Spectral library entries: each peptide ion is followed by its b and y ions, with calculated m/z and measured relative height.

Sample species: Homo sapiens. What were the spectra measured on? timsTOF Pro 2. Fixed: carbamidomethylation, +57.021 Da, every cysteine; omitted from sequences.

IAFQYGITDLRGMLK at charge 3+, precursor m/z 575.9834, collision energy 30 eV
771.41 = 100% y(13)++
552.32 = 61% y(10)++
717.44 = 57% y(6)
697.88 = 56% y(12)++
633.85 = 54% y(11)++
806.93 = 53% y(14)++
933.52 = 51% y(8)
523.80 = 48% y(9)++
460.26 = 39% b(4)
793.42 = 36% b(7)
1266.69 = 33% y(11)
1103.62 = 33% y(10)
359.23 = 32% y(6)++
467.26 = 30% y(8)++
332.20 = 29% b(3)
894.47 = 24% b(8)
832.47 = 19% y(7)
790.42 = 15% b(14)++
668.36 = 14% b(12)++
1466.75 = 9% b(13)
623.32 = 4% b(5)

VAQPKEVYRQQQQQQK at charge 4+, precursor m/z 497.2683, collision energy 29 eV
844.45 = 100% y(13)++
600.33 = 65% b(10)++
795.92 = 65% y(12)++
275.17 = 45% y(2)
617.82 = 39% y(9)++
787.41 = 36% y(6)
731.87 = 31% y(11)++
667.35 = 31% y(10)++
728.39 = 29% b(12)++
403.23 = 27% y(3)
752.43 = 23% b(7)
536.29 = 20% y(8)++
1333.70 = 16% y(10)
531.29 = 7% y(4)

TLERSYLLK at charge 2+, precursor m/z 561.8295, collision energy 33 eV
863.46 = 100% b(7)
623.38 = 55% y(5)
750.38 = 46% b(6)
260.20 = 45% y(2)
908.52 = 40% y(7)
587.31 = 39% b(5)
779.48 = 35% y(6)
1021.60 = 31% y(8)
976.55 = 17% b(8)

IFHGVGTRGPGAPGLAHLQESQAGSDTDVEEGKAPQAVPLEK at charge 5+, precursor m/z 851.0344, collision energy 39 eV
985.49 = 100% y(19)++
486.29 = 96% y(4)
455.24 = 92% b(4)
813.44 = 87% b(17)++
913.46 = 87% y(17)++
881.51 = 60% y(8)
1128.55 = 56% y(22)++
398.22 = 46% b(3)
276.16 = 45% y(2)
925.50 = 36% b(9)
575.81 = 29% b(12)++
855.95 = 26% y(16)++
952.55 = 23% y(9)
709.39 = 18% b(15)++

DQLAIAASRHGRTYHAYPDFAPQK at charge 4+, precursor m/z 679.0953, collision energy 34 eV
705.36 = 100% y(6)
1036.51 = 59% y(9)
372.22 = 49% y(3)
802.41 = 46% y(7)
874.95 = 44% b(16)++
357.18 = 40% b(3)
965.47 = 14% y(8)

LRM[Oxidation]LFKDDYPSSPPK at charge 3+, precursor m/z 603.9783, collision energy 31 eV
612.34 = 100% y(6)
306.67 = 97% y(6)++
567.28 = 85% y(10)++
244.17 = 82% y(2)
599.80 = 71% b(9)++
770.87 = 68% y(13)++
640.81 = 66% y(11)++
530.31 = 65% b(4)
518.27 = 64% b(8)++
341.22 = 59% y(3)
691.84 = 56% b(11)++
890.43 = 51% y(8)
428.25 = 48% y(4)
735.36 = 47% b(12)++
920.50 = 44% b(7)
417.23 = 44% b(3)
805.48 = 43% b(6)
775.40 = 42% y(7)
783.88 = 40% b(13)++
677.38 = 36% b(5)
1005.45 = 34% y(9)
515.28 = 32% y(5)
1035.53 = 32% b(8)
1295.65 = 24% b(10)
1198.59 = 13% b(9)

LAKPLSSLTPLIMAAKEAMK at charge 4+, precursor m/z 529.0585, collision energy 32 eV
496.77 = 100% y(9)++
652.36 = 77% y(12)++
553.31 = 57% y(10)++
601.84 = 49% y(11)++
810.51 = 46% b(8)
748.40 = 44% y(7)
879.44 = 37% y(8)
677.37 = 29% y(6)
992.53 = 17% y(9)
1105.61 = 16% y(10)

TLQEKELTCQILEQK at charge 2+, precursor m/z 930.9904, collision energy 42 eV
472.24 = 100% b(4)
404.21 = 79% y(3)
918.47 = 65% y(7)
517.30 = 63% y(4)
842.46 = 59% b(7)
1457.77 = 53% b(12)
1132.60 = 51% y(9)
729.38 = 49% b(6)
1019.52 = 32% y(8)

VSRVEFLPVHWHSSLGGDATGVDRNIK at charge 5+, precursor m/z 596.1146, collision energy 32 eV
571.32 = 100% b(5)
487.27 = 79% y(9)++
601.81 = 66% y(12)++
906.95 = 62% y(17)++
530.34 = 59% y(4)
573.30 = 58% y(11)++
813.91 = 57% y(16)++
831.43 = 56% b(14)++
451.76 = 54% y(8)++
975.48 = 54% y(18)++
658.35 = 50% y(13)++
359.70 = 49% b(6)++
701.87 = 47% y(14)++
343.21 = 44% b(3)
645.37 = 44% y(5)
718.39 = 43% b(6)
831.47 = 43% b(7)
745.38 = 42% y(15)++
401.23 = 41% y(7)++
902.51 = 40% y(8)
801.46 = 40% y(7)
1164.65 = 38% b(10)
1202.61 = 34% y(12)
744.44 = 33% y(6)
582.83 = 33% b(10)++
973.54 = 31% y(9)
1025.02 = 27% y(19)++
916.48 = 27% b(16)++
1002.51 = 15% b(18)++

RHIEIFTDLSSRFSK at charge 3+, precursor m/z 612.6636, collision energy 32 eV
649.38 = 100% b(5)
536.29 = 82% b(4)
711.38 = 78% y(6)
939.49 = 64% y(8)
506.76 = 50% b(8)++
845.44 = 48% b(14)++
412.73 = 37% y(7)++
268.65 = 35% b(4)++
1012.52 = 33% b(8)
470.25 = 32% y(8)++
520.77 = 32% y(9)++
325.19 = 31% b(5)++
356.19 = 29% y(6)++
801.92 = 29% b(13)++
398.73 = 28% b(6)++
563.31 = 28% b(9)++
824.46 = 27% y(7)
606.82 = 27% b(10)++
594.31 = 26% y(10)++
624.35 = 26% y(5)
840.44 = 24% y(14)++
650.34 = 24% b(11)++
449.25 = 23% b(7)++
537.31 = 23% y(4)
234.14 = 21% y(2)
796.45 = 20% b(6)
312.68 = 20% y(5)++
1187.61 = 19% y(10)
728.39 = 18% b(12)++
407.25 = 17% b(3)
897.49 = 17% b(7)
381.21 = 16% y(3)
294.17 = 14% b(2)
1040.54 = 8% y(9)

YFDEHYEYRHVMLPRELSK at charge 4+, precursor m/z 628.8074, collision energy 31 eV
311.14 = 100% b(2)
426.17 = 86% b(3)
764.92 = 85% y(12)++
692.27 = 82% b(5)
770.34 = 79% b(11)++
984.37 = 73% b(7)
729.43 = 54% y(6)
829.45 = 52% y(13)++
973.55 = 43% y(8)
910.98 = 24% y(14)++

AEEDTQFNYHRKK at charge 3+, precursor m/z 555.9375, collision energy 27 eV
611.33 = 100% y(9)++
733.36 = 83% y(11)++
797.88 = 80% y(12)++
445.16 = 67% b(4)
431.31 = 65% y(3)
668.84 = 58% y(10)++
201.09 = 5% b(2)

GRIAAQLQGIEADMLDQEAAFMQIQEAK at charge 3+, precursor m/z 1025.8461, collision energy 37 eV
838.49 = 100% b(8)
1065.54 = 100% y(9)
727.87 = 95% b(14)++
469.29 = 76% b(5)
1006.00 = 70% b(19)++
475.25 = 70% y(4)
1136.58 = 67% y(10)
970.48 = 61% b(18)++
597.35 = 59% b(6)
1244.60 = 57% b(23)++
716.39 = 55% y(6)
994.50 = 55% y(8)
347.19 = 51% y(3)
1304.13 = 51% y(23)++
710.43 = 50% b(7)
1429.69 = 47% b(26)++
847.43 = 33% y(7)
1008.59 = 8% b(10)

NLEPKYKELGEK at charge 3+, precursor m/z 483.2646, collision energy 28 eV
667.37 = 100% y(11)++
546.31 = 24% y(9)++
446.26 = 22% y(4)
610.83 = 19% y(10)++
357.18 = 17% b(3)
497.78 = 15% y(8)++
651.34 = 13% b(11)++
866.46 = 13% y(7)
586.82 = 12% b(10)++
228.13 = 12% b(2)
703.40 = 11% y(6)
433.73 = 10% y(7)++
333.18 = 10% y(3)
223.63 = 9% y(4)++
575.30 = 9% y(5)
1091.61 = 7% y(9)
994.56 = 7% y(8)